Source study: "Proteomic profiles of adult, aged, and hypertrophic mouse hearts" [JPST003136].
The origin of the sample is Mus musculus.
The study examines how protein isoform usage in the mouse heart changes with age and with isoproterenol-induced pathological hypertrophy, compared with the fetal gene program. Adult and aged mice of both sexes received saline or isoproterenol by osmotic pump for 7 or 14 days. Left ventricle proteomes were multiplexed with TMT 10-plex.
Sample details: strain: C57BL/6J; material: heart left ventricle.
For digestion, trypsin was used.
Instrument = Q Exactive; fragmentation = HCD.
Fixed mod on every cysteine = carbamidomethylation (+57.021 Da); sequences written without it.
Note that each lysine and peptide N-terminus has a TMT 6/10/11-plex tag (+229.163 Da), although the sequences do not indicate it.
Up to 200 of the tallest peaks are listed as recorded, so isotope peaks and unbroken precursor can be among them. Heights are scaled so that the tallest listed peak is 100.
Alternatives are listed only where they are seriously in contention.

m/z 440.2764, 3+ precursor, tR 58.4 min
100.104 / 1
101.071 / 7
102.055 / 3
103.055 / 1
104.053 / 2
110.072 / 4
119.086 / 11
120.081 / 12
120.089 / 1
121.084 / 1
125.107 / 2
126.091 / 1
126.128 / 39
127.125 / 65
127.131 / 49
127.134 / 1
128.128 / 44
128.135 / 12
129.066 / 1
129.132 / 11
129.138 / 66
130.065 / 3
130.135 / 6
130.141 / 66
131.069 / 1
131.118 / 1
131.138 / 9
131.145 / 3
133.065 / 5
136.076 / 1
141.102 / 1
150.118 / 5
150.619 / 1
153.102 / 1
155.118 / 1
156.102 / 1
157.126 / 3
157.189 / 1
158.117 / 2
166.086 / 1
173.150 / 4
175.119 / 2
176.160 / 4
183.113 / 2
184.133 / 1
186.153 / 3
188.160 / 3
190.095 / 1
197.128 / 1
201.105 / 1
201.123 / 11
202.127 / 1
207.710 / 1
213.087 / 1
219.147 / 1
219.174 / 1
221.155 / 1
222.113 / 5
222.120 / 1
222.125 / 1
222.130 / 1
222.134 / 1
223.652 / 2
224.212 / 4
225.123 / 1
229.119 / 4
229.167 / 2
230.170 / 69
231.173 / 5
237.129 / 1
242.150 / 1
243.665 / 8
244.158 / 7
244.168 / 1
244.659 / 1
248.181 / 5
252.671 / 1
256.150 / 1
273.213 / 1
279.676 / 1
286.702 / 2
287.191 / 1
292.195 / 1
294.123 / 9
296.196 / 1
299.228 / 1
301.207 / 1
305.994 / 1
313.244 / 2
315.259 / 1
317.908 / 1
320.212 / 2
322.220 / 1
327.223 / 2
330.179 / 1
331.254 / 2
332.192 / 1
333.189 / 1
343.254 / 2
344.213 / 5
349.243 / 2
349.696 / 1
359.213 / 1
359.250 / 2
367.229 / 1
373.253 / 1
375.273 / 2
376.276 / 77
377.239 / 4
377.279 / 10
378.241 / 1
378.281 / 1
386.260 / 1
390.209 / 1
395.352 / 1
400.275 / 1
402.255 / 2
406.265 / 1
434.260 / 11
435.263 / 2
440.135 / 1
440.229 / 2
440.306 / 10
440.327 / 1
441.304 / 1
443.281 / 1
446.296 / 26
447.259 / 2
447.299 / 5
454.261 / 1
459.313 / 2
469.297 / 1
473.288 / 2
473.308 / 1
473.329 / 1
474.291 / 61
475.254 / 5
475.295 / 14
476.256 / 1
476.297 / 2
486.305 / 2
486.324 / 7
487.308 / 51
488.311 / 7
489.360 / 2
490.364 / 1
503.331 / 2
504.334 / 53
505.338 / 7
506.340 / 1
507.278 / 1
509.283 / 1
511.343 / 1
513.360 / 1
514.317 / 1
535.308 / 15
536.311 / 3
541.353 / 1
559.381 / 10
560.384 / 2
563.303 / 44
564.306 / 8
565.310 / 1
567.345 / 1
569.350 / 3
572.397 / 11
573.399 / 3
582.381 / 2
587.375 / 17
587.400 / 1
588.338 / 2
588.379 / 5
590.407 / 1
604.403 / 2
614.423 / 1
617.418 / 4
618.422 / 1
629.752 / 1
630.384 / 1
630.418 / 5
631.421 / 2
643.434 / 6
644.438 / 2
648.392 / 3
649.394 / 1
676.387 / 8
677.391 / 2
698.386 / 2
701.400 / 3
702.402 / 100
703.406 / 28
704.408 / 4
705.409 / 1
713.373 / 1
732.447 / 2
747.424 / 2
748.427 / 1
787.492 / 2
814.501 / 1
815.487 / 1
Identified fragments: y1 = 376.276; y2 = 504.334; y2(2+) = 252.671; y3 = 617.418; y4 = 732.447; b1 = 327.223; b2 = 474.291; b3 = 587.375; b4 = 702.402; b5 = 815.487; y1-NH3 = 359.250; y2-H2O = 486.324; y2-NH3 = 487.308; y2-NH3(2+) = 244.158; a1 = 299.228; a2 = 446.296; a3 = 559.381; a5 = 787.492; int. LD-CO = 201.123; int. LD = 229.119; int. IQ = 242.150; immonium Q = 101.071; immonium F = 120.081; whole tag = 230.170; reporter = 126.128; reporter = 127.125; reporter = 127.131; reporter = 127.134; reporter = 128.128; reporter = 128.135; reporter = 129.132; reporter = 129.138; reporter = 130.135; reporter = 130.141; reporter = 131.138; reporter = 131.145; immonium F 13C = 121.084; int. LD-CO 13C = 202.127; whole tag 13C = 231.173; y2-NH3(2+) 13C = 244.659; y1 13C = 377.279; y1 13C2 = 378.281; a2 13C = 447.299; b2 13C = 475.295; b2 13C2 = 476.297; y2-NH3 13C = 488.311; y2 13C = 505.338; y2 13C2 = 506.340; a3 13C = 560.384; b3 13C = 588.379; y3 13C = 618.422; b4 13C = 703.406; b4 13C2 = 704.408; b4 13C3 = 705.409
Best hit: PFLDIQK (0.98)
Modifications: only the fixed ones
Formula: C57[13C]8H105N11[15N]2O15
Monoisotopic mass: 1317.8062 Da
Backbone bonds with an ion: 6 of 6
Observed mass: 1317.807 Da
Order not shown by the fragments: none